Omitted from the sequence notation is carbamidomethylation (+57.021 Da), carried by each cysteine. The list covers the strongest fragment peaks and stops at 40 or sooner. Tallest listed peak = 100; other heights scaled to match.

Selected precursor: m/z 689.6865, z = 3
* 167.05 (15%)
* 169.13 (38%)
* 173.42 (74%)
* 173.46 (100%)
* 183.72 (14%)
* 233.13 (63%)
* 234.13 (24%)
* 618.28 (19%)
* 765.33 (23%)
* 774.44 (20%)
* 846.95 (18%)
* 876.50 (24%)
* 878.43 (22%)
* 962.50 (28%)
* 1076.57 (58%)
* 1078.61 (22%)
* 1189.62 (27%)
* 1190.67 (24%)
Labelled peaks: y6 774.44 | y9 1076.57 | y14++ 846.95 | b6 765.33 | a2 233.13
Candidate: M(ox)INFENILNSTLEEQKK (0.90)
Mods: oxidation on M1 | Theoretical neutral mass: 2066.0354 Da | Protein: Pseudaminic acid synthase (pseI, D5RFF8) | Location: 1-17 | Order taken from the database: M1-N3, F4-N6, N9-T11, L12-K17

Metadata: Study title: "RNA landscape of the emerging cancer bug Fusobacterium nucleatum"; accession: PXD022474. Species of origin: Fusobacterium nucleatum subsp. nucleatum ATCC 23726. Conditions of this sample: strain: ATCC 23726. Digestion enzyme: trypsin. Acquisition details: instrument Orbitrap Fusion, fragmentation HCD.